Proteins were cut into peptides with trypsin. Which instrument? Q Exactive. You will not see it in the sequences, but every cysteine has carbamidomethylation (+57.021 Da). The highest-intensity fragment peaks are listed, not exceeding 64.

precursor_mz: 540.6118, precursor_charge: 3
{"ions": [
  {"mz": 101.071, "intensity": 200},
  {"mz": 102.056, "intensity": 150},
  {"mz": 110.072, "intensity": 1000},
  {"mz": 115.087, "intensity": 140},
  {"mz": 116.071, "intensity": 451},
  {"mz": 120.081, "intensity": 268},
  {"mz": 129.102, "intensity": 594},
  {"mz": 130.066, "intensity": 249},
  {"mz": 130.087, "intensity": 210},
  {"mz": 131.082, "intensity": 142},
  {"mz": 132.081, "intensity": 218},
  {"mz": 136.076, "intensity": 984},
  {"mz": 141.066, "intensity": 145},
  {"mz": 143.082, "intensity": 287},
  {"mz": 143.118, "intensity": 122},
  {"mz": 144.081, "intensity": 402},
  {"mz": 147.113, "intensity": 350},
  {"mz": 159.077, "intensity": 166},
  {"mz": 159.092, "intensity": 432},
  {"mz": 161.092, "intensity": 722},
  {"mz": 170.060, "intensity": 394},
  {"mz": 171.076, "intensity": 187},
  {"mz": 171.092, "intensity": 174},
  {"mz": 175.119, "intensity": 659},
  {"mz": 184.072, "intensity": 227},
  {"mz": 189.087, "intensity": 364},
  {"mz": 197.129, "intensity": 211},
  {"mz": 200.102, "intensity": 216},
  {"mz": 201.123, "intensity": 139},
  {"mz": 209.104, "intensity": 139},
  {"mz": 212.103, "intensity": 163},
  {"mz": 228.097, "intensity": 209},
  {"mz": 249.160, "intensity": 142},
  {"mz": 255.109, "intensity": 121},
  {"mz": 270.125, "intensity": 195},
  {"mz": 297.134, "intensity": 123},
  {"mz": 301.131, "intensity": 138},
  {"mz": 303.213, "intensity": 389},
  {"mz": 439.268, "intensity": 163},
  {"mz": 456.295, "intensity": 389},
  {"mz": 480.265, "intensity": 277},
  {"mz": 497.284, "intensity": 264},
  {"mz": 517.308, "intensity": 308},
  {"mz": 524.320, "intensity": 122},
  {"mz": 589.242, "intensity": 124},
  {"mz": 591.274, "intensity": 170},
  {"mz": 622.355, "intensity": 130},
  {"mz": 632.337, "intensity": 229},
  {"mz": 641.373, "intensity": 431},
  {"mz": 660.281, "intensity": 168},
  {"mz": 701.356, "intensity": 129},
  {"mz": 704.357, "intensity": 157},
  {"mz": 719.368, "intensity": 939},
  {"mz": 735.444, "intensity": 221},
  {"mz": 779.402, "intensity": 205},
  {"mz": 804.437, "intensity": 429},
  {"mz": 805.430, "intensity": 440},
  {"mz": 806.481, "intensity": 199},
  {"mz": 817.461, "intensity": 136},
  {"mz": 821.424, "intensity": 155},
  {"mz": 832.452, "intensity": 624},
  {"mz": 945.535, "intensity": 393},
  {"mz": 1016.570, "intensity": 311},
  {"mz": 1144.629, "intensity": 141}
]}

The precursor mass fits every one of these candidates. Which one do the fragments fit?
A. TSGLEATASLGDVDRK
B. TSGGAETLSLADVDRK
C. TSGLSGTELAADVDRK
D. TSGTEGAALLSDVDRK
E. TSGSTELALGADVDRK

Candidate D: TSGTEGAALLSDVDRK.

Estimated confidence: 99%
Peak labels:
  147.113 y1
  303.213 y2
  517.308 y4
  632.337 y5
  719.368 y6
  832.452 y7
  945.535 y8
  1016.570 y9
  1144.629 y11
  189.087 b2
  129.102 y1-H2O
  130.087 y1-NH3
  701.356 y6-H2O
  171.076 b2-H2O
  228.097 b3-H2O
  161.092 a2
  200.102 internal-GAA
  102.056 imm(E)